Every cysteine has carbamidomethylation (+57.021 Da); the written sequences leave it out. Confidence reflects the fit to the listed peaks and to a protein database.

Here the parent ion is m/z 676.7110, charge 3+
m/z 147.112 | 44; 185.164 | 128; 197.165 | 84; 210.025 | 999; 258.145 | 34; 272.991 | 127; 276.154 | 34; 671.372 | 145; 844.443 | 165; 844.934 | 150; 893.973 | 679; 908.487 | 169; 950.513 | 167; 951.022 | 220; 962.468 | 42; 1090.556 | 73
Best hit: KIVAEQLGVKEEEVTVEK - 0.90
PTMs: none; Molecular formula: C89H154N22O31; Species: Pseudomonas putida; Neutral mass: 2027.111 Da; Stretches of unproven order: A4-V9, E11-V16
Assigned peaks: 147.112 -> y1; 276.154 -> y2; 962.468 -> y8; 1090.556 -> y9; 844.443 -> y15^2; 893.973 -> y16^2; 950.513 -> y17^2; 258.145 -> y2-H2O; 671.372 -> y12-H2O^2; 951.022 -> y17^2 isotope

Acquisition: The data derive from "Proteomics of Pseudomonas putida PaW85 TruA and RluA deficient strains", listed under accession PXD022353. The sample under study is from Pseudomonas putida KT2440. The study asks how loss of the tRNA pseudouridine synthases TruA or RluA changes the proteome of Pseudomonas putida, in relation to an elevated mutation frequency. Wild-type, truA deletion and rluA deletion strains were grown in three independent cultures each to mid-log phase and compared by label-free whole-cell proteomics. The sample: strain: PaW85 (KT2440 isogenic); material: whole cells; genotype: rluA deletion; medium: M9 glucose + casamino acids; time: mid-log phase. The digestion used trypsin. Instrument = LTQ Orbitrap XL.